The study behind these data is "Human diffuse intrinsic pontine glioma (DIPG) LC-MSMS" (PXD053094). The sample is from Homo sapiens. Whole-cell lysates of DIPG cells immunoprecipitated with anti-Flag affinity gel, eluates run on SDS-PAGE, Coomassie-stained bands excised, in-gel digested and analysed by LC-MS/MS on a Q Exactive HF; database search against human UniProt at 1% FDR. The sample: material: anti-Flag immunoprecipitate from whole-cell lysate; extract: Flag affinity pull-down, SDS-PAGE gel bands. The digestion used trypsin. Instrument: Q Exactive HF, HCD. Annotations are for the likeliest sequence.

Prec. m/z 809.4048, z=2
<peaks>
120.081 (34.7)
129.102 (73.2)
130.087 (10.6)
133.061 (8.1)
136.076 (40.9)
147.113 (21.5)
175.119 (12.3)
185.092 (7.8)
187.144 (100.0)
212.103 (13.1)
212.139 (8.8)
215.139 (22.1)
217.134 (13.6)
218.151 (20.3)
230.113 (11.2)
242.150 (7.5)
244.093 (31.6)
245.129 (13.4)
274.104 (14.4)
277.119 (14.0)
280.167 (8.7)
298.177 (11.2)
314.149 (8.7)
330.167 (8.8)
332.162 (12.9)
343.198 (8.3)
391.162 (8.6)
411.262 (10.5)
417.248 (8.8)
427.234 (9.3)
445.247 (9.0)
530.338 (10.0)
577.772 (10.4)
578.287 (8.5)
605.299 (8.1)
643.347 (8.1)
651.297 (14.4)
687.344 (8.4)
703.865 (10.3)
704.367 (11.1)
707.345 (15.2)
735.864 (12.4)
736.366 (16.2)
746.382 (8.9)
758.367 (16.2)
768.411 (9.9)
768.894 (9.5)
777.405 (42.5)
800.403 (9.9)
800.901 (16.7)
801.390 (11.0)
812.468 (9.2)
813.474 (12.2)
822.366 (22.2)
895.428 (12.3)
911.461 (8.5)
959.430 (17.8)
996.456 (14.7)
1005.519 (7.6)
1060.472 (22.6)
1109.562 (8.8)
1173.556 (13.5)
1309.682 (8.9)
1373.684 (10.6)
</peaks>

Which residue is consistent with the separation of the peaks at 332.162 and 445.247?
It works out to 113.085, which fits leucine or isoleucine (L/I) (residue mass 113.084).

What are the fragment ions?
147.113 -> y1 +K, 218.151 -> y2 +A, 578.287 -> y5 +NM(+15.99)V, 707.345 -> y6 +E, 822.366 -> y7 +N(+0.98), 959.430 -> y8 +H, 1060.472 -> y9 +T, 1173.556 -> y10 +L, 1373.684 -> y12 +SL, 687.344 -> y12++, 735.864 -> y13++ +P, 245.129 -> b2 +FP, 332.162 -> b3 +S, 445.247 -> b4 +L, 911.461 -> b8, 577.772 -> b10++ +EN, 651.297 -> b11++ +M(+15.99), 129.102 -> y1-H2O, 130.087 -> y1-NH3, 643.347 -> y6-CH4SO, 758.367 -> y7-CH4SO, 895.428 -> y8-CH4SO, 1109.562 -> y10-CH4SO, 1309.682 -> y12-CH4SO, 703.865 -> y13-CH4SO++, 314.149 -> b3-H2O, 427.234 -> b4-H2O, 217.134 -> a2, 417.248 -> a4, 777.405 -> precursor-CH4SO++, 800.403 -> precursor-H2O++, 800.901 -> precursor-NH3++, 280.167 -> int(PSL-H2O), 298.177 -> int(PSL), 411.262 -> int(PSLL), 120.081 -> F immonium, 704.367 -> y13-CH4SO++ iso1, 736.366 -> y13++ iso1

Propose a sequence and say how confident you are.
FPSLLTHN(+0.98)ENM(+15.99)VAK - firm

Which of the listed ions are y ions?
y1, y2, y5, y6, y7, y8, y9, y10, y12 and y13.

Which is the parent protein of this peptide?
Large ribosomal subunit protein uL1 (RPL10A, P62906), residues 134 to 147.